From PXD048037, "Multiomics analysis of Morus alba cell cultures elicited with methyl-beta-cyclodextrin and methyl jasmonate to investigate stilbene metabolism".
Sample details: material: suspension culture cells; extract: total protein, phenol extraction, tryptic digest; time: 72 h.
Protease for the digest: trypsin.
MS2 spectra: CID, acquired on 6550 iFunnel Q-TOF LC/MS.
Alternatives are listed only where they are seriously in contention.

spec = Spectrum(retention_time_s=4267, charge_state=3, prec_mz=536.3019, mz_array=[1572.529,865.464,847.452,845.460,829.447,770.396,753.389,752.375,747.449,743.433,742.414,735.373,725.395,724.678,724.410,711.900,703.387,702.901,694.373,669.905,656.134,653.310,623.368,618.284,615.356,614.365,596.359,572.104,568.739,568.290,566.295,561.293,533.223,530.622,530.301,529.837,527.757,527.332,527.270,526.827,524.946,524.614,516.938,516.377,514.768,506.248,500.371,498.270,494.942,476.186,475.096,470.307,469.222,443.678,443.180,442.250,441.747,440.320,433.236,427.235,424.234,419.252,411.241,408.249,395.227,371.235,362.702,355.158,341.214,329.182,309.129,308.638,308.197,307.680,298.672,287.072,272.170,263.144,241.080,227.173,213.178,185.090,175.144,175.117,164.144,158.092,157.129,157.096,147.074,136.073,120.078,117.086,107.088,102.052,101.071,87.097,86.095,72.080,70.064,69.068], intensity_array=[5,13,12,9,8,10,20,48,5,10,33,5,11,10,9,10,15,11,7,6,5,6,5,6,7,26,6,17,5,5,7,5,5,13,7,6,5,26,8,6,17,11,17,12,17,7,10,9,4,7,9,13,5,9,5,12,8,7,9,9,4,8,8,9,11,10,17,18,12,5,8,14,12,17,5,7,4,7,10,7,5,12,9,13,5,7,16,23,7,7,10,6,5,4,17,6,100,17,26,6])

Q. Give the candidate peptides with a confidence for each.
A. SPPIEEVIQSGVVPR
Match probability: 0.99
Other contenders: none in contention

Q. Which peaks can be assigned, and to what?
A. 175.117 (y1), 272.170 (y2), 371.235 (y3), 470.307 (y4), 527.332 (y5), 614.365 (y6), 307.680 (y6^2+), 742.414 (y7), 711.900 (y13^2+), 185.090 (b2), 395.227 (b4), 653.310 (b6), 752.375 (b7), 865.464 (b8), 158.092 (y1-NH3), 596.359 (y6-H2O), 298.672 (y6-H2O^2+), 724.410 (y7-H2O), 725.395 (y7-NH3), 362.702 (y7-H2O^2+), 419.252 (y8-H2O^2+), 702.901 (y13-H2O^2+), 703.387 (y13-NH3^2+), 506.248 (b5-H2O), 847.452 (b8-H2O), 157.096 (a2), 530.301 (parent-H2O^3+), 530.622 (parent-NH3^3+), 308.197 (internal PPI), 329.182 (internal IQS), 341.214 (internal VIQ), 469.222 (internal PIEE), 568.290 (internal PIEEV), 70.064 (imm. P), 72.080 (imm. V), 86.095 (imm. L/I), 101.071 (imm. Q)